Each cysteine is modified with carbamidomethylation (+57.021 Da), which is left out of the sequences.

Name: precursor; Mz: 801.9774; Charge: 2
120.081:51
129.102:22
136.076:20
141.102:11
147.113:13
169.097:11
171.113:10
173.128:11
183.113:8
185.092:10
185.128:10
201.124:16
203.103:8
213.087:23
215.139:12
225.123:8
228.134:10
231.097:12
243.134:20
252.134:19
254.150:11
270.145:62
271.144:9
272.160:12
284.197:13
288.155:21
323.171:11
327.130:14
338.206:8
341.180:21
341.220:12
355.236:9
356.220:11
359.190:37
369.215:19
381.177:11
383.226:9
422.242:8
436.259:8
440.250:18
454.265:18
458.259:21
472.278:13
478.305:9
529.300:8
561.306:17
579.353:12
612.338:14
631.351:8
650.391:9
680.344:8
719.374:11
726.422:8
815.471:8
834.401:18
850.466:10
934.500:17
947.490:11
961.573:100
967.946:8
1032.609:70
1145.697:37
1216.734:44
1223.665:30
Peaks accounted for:
147.113,y1
478.305,y4
579.353,y5
650.391,y6
961.573,y9
1032.609,y10
1145.697,y11
1216.734,y12
201.124,b2
288.155,b3
458.259,b5
129.102,y1-H2O
472.278,y9-H2O²⁺
183.113,b2-H2O
270.145,b3-H2O
369.215,b4-H2O
440.250,b5-H2O
173.128,a2
141.102,AP-CO internal
169.097,AP internal
171.113,VA internal
185.128,AI internal
215.139,TL internal
284.197,VAI internal
355.236,VAIA internal
120.081,imm(F)
Matches:
1) ISSVAIAPTLATFLAK (moderate)
Neutral mass: 1601.940 Da

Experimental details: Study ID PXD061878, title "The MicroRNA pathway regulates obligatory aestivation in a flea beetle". The sample is from Psylliodes chrysocephalus. Protease: trypsin. Fragmentation: HCD; instrument: Q Exactive.